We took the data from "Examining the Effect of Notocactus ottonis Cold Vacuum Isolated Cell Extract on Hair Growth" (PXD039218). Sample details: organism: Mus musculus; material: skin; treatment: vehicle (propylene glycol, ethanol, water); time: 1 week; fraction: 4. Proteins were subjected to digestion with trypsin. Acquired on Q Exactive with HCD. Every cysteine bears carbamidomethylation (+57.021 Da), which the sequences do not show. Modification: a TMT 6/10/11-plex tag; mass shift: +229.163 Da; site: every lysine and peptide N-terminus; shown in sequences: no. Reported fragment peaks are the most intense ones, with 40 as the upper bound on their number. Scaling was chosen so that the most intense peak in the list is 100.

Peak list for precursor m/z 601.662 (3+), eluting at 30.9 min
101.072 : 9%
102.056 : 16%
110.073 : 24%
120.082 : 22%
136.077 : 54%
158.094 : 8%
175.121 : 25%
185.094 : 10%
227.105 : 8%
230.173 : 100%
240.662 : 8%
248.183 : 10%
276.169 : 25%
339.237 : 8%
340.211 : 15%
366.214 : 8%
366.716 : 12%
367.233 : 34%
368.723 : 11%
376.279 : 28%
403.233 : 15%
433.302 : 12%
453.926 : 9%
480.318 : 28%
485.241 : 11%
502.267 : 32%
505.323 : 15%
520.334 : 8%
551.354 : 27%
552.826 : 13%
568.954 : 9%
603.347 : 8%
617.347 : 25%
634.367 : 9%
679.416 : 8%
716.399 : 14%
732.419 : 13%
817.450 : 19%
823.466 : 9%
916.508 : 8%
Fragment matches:
imm. Q 101.072
imm. E 102.056
imm. H 110.073
imm. Y 136.077
y1-17 158.094
y1 175.121
int PE 227.105
tag ion 230.173
b2^2 240.662
y2 276.169
a1 339.237
b4^2 340.211
b1 367.233
b5^2 368.723
b6-18^2 403.233
b2 480.318
y4-17 485.241
y4 502.267
b3 551.354
b4 679.416
y6 716.399
y7 817.450
b6 823.466
Peptide candidates:
#1 HLAQGSYTTLPETR	high, 99%
PTMs: only the fixed ones
Calculated monoisotopic mass: 1801.9526 Da
Bonds covered: 11 of 13
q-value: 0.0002
Protein: Nebulin (Neb, A0A571BF58)
Location: 6418-6431
Neutral mass: 1801.964 Da
Residues the ladder does not order: T9-L10, P11-E12